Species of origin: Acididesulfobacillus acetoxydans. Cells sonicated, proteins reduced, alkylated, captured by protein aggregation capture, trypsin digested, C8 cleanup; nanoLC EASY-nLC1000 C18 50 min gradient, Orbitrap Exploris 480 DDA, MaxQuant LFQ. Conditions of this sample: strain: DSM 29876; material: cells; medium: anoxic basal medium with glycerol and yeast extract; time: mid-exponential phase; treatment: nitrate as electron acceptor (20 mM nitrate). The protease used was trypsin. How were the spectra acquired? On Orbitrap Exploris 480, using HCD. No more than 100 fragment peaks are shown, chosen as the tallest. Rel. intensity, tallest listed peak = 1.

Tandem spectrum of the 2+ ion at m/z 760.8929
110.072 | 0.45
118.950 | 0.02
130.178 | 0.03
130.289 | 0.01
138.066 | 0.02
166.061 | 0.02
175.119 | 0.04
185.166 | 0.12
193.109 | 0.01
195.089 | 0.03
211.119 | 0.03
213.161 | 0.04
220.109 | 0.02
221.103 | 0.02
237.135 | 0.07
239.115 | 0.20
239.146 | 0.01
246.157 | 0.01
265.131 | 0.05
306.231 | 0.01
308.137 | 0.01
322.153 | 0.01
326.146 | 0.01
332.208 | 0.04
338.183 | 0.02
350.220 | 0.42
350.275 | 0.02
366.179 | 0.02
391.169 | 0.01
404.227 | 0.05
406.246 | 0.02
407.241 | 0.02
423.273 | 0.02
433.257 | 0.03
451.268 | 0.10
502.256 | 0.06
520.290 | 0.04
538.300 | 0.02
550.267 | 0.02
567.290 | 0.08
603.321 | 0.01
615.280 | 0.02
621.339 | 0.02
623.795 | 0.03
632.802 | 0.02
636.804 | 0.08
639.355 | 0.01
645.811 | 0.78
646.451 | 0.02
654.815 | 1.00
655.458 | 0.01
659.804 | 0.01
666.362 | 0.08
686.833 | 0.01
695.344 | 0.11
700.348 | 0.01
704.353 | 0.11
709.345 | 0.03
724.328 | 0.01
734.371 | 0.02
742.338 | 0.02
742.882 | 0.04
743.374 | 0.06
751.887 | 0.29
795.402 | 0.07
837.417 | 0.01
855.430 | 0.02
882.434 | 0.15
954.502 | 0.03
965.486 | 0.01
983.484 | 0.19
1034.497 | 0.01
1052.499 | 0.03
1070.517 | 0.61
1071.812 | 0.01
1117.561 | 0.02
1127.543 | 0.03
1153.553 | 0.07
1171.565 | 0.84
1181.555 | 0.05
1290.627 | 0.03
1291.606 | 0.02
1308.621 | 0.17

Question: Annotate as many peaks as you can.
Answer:
175.12 y1 +R
246.16 y2 +A
404.23 y4 +GT
567.29 y5 +Y
666.36 y6 +V
795.40 y7 +E
882.43 y8 +S
983.48 y9 +T
1070.52 y10 +S
1171.57 y11 +T
1308.62 y12 +H
654.82 y12++
704.35 y13++ +V
213.16 b2 +IV
350.22 b3 +H
451.27 b4 +T
538.30 b5 +S
639.36 b6 +T
855.43 b8 +SE
954.50 b9 +V
1117.56 b10 +Y
550.27 y5-NH3
965.49 y9-H2O
1052.50 y10-H2O
1153.55 y11-H2O
1290.63 y12-H2O
1291.61 y12-NH3
645.81 y12-H2O++
695.34 y13-H2O++
332.21 b3-H2O
433.26 b4-H2O
520.29 b5-H2O
621.34 b6-H2O
837.42 b8-H2O
185.17 a2
423.27 a4
751.89 precursor-H2O++
211.12 int. HT-CO
221.10 int. HT-H2O
237.14 int. VH
239.12 int. HT
308.14 int. HTS-H2O
326.15 int. HTS
338.18 int. VHT
110.07 imm(H)

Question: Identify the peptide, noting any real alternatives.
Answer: IVHTSTSEVYGTAR
Match confidence: 99%

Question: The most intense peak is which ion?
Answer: Peak at m/z 654.815, assigned y12++: the last 12 residues (HTSTSEVYGTAR), charge 2+.

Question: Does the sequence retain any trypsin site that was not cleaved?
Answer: No missed cleavages.